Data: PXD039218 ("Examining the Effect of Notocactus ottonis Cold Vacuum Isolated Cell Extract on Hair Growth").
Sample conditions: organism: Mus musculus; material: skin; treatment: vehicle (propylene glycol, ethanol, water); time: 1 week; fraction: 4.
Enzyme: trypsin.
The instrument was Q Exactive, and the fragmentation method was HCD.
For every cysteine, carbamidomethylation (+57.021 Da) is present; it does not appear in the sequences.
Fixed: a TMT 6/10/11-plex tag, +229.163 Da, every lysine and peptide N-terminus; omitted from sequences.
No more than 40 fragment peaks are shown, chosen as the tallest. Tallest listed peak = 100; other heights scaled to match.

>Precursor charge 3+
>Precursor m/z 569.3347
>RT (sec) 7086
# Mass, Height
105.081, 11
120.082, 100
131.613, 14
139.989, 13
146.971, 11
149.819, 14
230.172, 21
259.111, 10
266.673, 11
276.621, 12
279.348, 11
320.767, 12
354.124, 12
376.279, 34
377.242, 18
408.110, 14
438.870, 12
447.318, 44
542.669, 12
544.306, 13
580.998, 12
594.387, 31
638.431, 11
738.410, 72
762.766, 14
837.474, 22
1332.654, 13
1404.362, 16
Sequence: FVFDVFQFAK
Chance of being right: 0.99
Mods: only the fixed ones
Precursor mass error: +10.4 ppm
Share of listed intensity explained: 58%
Order not shown by the fragments: V2-D4, F6-Q7
Interpreted peaks: 120.08 [imm(F)], 738.41 [b4], 447.32 [y2], 376.28 [y1], 594.39 [y3], 837.47 [b5], 230.17 [intact tag], 377.24 [b1]